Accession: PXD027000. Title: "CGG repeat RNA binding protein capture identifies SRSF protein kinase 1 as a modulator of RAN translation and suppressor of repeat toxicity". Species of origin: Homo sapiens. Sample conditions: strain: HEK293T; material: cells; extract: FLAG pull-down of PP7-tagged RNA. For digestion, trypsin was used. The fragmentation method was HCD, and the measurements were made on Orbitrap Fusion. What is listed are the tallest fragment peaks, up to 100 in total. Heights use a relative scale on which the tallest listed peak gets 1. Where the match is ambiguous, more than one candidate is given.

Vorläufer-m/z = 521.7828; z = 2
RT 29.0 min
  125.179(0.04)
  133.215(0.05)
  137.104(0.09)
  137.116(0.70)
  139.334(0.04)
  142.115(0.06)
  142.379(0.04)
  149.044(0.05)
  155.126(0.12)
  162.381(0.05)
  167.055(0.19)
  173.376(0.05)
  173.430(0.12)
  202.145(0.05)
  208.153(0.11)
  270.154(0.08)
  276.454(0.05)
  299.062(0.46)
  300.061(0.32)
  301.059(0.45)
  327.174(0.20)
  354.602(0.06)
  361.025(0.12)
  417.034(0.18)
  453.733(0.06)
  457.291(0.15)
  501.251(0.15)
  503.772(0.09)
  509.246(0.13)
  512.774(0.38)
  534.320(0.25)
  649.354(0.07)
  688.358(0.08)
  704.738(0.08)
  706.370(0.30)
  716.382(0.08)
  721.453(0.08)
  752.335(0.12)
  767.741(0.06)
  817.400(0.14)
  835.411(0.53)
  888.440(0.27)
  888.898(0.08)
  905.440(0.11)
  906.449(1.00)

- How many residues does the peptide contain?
  A total of 10 residues.

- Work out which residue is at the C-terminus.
  Lysine, symbol K.

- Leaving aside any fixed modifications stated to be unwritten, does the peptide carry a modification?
  Yes, modified as follows: a heavy SILAC label on K1, a heavy SILAC label on K7 and a heavy SILAC label on K10.

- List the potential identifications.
  K[+8.0142]AEGDAK[+8.0142]GDK[+8.0142]
Match confidence: firm

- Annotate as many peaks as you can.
  y9+ (906.45) | y1-H2O+ (137.12) | y8+ (835.41) | parent-H2O++ (512.77) | y7+ (706.37) | b9+ (888.44) | y5+ (534.32) | y3+ (327.17) | y8-H2O+ (817.40) | b5+ (509.25) | y1+ (155.13) | b2+ (208.15) | b7+ (716.38) | y7-H2O+ (688.36) | y2+ (270.15) | y6+ (649.35) | y9++ (453.73)

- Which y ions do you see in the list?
  y1, y2, y3, y5, y6, y7, y8 and y9.

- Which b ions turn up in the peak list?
  b2, b5, b7 and b9.